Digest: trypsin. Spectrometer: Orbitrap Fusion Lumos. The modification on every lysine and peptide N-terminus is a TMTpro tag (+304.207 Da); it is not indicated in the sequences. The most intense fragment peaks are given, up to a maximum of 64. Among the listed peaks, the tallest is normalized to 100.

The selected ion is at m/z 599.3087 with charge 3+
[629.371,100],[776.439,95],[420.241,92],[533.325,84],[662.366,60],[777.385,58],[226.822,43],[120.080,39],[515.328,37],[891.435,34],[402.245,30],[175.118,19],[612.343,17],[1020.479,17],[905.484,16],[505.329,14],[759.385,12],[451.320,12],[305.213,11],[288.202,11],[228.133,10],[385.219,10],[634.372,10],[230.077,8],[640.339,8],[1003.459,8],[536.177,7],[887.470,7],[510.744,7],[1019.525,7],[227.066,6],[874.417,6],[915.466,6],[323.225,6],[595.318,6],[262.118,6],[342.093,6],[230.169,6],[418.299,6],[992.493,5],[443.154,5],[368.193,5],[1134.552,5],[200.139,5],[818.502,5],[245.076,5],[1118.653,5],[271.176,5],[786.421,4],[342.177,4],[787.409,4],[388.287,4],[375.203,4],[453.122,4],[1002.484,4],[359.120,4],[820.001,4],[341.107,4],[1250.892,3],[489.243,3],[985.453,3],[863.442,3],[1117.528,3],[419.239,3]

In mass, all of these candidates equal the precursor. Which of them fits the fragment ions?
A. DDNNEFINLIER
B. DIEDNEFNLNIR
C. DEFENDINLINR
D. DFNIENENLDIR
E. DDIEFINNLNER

(B)
Compare the matched b and y ions: 2 for A, 14 for B, 5 for C, 5 for D and 5 for E.

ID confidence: 0.99
Explained peaks:
| m/z | ion |
|---|---|
| 120.080 | imm F |
| 175.118 | y1 |
| 200.139 | internal NL-CO |
| 227.066 | internal ED-H2O |
| 228.133 | internal NL |
| 230.077 | internal DN |
| 245.076 | internal ED |
| 262.118 | internal FN |
| 271.176 | y2-NH3 |
| 288.202 | y2 |
| 305.213 | intact tag |
| 341.107 | internal EDN-H2O |
| 342.177 | internal NLN |
| 359.120 | internal EDN |
| 375.203 | internal FNL |
| 385.219 | y3-NH3 |
| 402.245 | y3 |
| 420.241 | b1 |
| 489.243 | internal FNLN |
| 505.329 | a2 |
| 515.328 | y4 |
| 533.325 | b2 |
| 612.343 | y5-NH3 |
| 629.371 | y5 |
| 634.372 | a3 |
| 662.366 | b3 |
| 759.385 | b4-H2O |
| 776.439 | y6 |
| 863.442 | a5 |
| 874.417 | b5-NH3 |
| 887.470 | y7-H2O |
| 891.435 | b5 |
| 905.484 | y7 |
| 1003.459 | b6-NH3 |
| 1019.525 | y8 |
| 1020.479 | b6 |
| 1117.528 | y9-NH3 |
| 1134.552 | y9 |